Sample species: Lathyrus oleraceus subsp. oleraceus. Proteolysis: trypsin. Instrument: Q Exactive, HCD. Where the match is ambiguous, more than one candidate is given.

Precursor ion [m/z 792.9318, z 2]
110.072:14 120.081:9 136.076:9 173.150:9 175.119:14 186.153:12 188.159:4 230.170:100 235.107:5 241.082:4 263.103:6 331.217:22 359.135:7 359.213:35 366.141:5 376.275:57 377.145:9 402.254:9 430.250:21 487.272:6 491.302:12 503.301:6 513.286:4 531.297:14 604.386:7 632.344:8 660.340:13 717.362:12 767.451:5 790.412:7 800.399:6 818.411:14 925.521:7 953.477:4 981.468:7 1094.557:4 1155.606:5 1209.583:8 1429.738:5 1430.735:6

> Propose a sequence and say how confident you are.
{"(+229.16)-EATEGTYIDK(+229.16)": "99%"}

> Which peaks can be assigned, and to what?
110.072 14 n/a
120.081 9 n/a
136.076 9 Y immonium
173.150 9 n/a
175.119 14 n/a
186.153 12 n/a
188.159 4 n/a
230.170 100 whole tag
235.107 5 n/a
241.082 4 n/a
263.103 6 n/a
331.217 22 a1
359.135 7 n/a
359.213 35 b1
366.141 5 n/a
376.275 57 y1
377.145 9 n/a
402.254 9 a2
430.250 21 b2
487.272 6 n/a
491.302 12 y2
503.301 6 a3
513.286 4 b3-H2O
531.297 14 b3
604.386 7 y3
632.344 8 a4
660.340 13 b4
717.362 12 b5
767.451 5 y4
790.412 7 a6
800.399 6 b6-H2O
818.411 14 b6
925.521 7 y6
953.477 4 a7
981.468 7 b7
1094.557 4 b8
1155.606 5 y8
1209.583 8 b9
1429.738 5 n/a
1430.735 6 n/a

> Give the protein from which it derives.
Small ribosomal subunit protein uS17 (KIW84_041186, A0A9D4X9J8, Pisum sativum), residues 256 to 265.